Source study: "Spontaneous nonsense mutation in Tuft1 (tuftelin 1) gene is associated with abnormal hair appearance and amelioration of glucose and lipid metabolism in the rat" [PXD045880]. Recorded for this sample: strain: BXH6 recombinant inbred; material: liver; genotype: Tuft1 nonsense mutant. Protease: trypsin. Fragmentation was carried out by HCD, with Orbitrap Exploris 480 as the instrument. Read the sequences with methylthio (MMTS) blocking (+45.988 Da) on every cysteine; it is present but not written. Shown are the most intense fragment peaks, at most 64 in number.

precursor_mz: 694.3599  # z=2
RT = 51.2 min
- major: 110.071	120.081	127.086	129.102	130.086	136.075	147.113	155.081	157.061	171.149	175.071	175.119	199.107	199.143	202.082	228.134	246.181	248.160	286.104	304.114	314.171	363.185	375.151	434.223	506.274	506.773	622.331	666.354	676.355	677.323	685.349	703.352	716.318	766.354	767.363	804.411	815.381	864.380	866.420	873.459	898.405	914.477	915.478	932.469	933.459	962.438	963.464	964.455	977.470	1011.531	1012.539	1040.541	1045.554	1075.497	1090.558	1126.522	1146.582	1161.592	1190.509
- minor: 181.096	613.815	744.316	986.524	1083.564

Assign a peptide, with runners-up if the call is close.
GSPTLQQELADTK (near certain, 99%)

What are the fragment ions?
129.102 [y1-H2O], 130.086 [y1-NH3], 147.113 [y1], 248.160 [y2], 314.171 [int. ELA], 363.185 [y3], 434.223 [y4], 613.815 [y11-NH3 2+], 622.331 [y11 2+], 676.355 [y6], 685.349 [prec-H2O 2+], 804.411 [y7], 932.469 [y8], 1045.554 [y9]

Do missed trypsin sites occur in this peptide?
No, none.

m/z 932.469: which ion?
m/z 932.469 is labelled y8, which refers to the last 8 residues (QQELADTK), charge 1+.